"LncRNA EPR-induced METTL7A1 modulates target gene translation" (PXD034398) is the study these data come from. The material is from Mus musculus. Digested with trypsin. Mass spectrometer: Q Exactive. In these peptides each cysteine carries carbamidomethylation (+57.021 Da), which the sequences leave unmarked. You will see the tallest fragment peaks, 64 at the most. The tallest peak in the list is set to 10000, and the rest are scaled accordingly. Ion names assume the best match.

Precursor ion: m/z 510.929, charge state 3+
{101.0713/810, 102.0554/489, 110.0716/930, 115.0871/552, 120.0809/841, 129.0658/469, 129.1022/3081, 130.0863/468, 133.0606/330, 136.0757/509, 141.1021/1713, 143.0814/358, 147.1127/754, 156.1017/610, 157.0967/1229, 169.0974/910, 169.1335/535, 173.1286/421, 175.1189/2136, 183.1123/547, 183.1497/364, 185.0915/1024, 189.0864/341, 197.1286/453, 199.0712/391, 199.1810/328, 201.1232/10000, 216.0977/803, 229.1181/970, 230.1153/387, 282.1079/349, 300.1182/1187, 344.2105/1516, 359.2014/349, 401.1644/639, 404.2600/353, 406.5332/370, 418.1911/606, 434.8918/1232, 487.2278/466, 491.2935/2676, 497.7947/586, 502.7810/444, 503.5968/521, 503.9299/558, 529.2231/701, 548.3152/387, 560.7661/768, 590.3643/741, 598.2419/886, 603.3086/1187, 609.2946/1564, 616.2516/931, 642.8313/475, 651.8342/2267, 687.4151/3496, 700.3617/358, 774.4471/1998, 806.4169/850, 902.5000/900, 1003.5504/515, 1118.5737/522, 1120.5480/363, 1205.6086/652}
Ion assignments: y1 +R 175.1189, y3 +TK 404.2600, y4 +S 491.2935, y5 +V 590.3643, y6 +P 687.4151, y6++ 344.2105, y7 +S 774.4471, y8 +Q 902.5000, y9 +T 1003.5504, y10 +D 1118.5737, y11 +S 1205.6086, y11++ 603.3086, y12++ +P 651.8342, y12+++ 434.8918, b2 +DI 229.1181, y12-H2O++ 642.8313, a2 201.1232, internal-PS-CO 157.0967, internal-PV-CO 169.1335, internal-PS 185.0915, internal-ST 189.0864, internal-PV 197.1286, internal-QS 216.0977, internal-TQ 230.1153, internal-PSD-H2O 282.1079, internal-PSD 300.1182, internal-PSDT 401.1644, internal-PSDTQ 529.2231, internal-PSDTQS 616.2516, immonium Q 101.0713
Candidates, best first:
* DIPSDTQSPVSTKR (confident)
Cleavages seen: 11 of 13 | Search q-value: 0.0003 | From protein: Myb-binding protein 1A (Mybbp1a, Q7TPV4) | Neutral mass: 1529.765 Da